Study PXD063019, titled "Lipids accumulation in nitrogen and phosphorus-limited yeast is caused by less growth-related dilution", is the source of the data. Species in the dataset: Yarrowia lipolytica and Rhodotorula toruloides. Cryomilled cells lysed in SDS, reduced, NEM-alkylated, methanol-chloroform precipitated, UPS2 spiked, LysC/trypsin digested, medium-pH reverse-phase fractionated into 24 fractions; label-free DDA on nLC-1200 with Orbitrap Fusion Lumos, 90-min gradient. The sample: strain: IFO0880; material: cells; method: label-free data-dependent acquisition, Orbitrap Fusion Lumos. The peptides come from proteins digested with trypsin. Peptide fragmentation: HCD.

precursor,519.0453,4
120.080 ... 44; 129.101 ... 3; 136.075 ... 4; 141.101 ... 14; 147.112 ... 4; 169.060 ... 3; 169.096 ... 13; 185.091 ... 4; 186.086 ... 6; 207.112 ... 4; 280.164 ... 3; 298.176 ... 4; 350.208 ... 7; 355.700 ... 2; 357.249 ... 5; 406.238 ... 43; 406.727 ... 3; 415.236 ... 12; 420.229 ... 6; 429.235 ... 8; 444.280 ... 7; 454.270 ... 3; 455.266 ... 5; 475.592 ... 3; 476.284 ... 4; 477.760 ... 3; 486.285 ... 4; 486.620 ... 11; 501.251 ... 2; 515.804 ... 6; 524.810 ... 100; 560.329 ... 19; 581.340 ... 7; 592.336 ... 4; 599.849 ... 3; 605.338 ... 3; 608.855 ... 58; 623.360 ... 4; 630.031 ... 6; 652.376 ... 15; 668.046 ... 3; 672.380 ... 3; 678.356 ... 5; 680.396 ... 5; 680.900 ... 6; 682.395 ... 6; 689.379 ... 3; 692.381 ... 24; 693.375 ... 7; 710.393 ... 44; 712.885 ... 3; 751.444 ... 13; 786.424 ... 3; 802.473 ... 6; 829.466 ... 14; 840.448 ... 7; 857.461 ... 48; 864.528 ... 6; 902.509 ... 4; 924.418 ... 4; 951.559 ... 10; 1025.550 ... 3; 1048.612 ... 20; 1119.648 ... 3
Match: ANIRPASFPAPSLVAHSPLK (confidence 0.99)
Calculated mass: 2072.1531 Da
Precursor mass error: -0.5 ppm
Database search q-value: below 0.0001
Neutral mass: 2072.152 Da
Fragment assignments:
120.080 → imm F
129.101 → y1-18
141.101 → internal PA-28
147.112 → y1
169.060 → b2-17
169.096 → internal PA
185.091 → internal PS
186.086 → b2
280.164 → internal PSL-18
298.176 → internal PSL
350.208 → y10(3+)
355.700 → b7(2+)
357.249 → y3
406.238 → y12(3+)
420.229 → b8-18(2+)
429.235 → b8(2+)
444.280 → y4
476.284 → y9(2+)
477.760 → b9(2+)
515.804 → y10-18(2+)
524.810 → y10(2+)
560.329 → y11(2+)
581.340 → y5
592.336 → y17(3+)
599.849 → y12-18(2+)
605.338 → internal PSLVAH
608.855 → y12(2+)
623.360 → b6
630.031 → y18(3+)
652.376 → y6
668.046 → y19(3+)
682.395 → y13(2+)
692.381 → b7-18
710.393 → b7
751.444 → y7
829.466 → a8
857.461 → b8
864.528 → y8
951.559 → y9
1025.550 → b10
1048.612 → y10
1119.648 → y11